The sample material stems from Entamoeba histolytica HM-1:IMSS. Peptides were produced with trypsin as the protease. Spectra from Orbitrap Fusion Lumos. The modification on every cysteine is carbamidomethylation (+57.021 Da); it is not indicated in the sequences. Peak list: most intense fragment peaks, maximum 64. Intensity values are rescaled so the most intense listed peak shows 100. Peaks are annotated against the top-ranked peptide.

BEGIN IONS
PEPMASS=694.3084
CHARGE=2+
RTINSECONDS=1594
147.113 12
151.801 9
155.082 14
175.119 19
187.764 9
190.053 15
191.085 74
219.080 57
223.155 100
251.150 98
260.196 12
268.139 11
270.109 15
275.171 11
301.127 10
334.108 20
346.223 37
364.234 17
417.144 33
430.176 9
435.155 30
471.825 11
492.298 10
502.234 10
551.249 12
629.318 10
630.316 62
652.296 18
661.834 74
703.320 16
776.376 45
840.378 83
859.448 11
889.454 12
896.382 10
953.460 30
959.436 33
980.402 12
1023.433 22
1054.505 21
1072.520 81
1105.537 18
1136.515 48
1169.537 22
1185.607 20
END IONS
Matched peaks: 147.11 (y1) | 275.17 (y2) | 551.25 (y4) | 652.30 (y5) | 840.38 (y7) | 953.46 (y8) | 1054.51 (y9) | 1169.54 (y10) | 219.08 (b2) | 334.11 (b3) | 435.16 (b4) | 776.38 (y7-64) | 1105.54 (y10-64) | 155.08 (b2-64) | 270.11 (b3-64) | 417.14 (b4-18) | 191.09 (a2)
Hits:
#1 M(ox)ADTISTTM(ox)EQK	near certain
Mods: oxidation on M1 and oxidation on M9 | Chemical formula: C54H94N14O24S2 | Theoretical neutral mass: 1386.6007 Da | Precursor mass error: +1.1 ppm | Intensity explained: 40% | Bond coverage: 8 of 11 | From protein: Ran-binding protein, putative (EHI_009630, C4LZ37) | Position in protein: 57-68 | Protein's organism: Entamoeba histolytica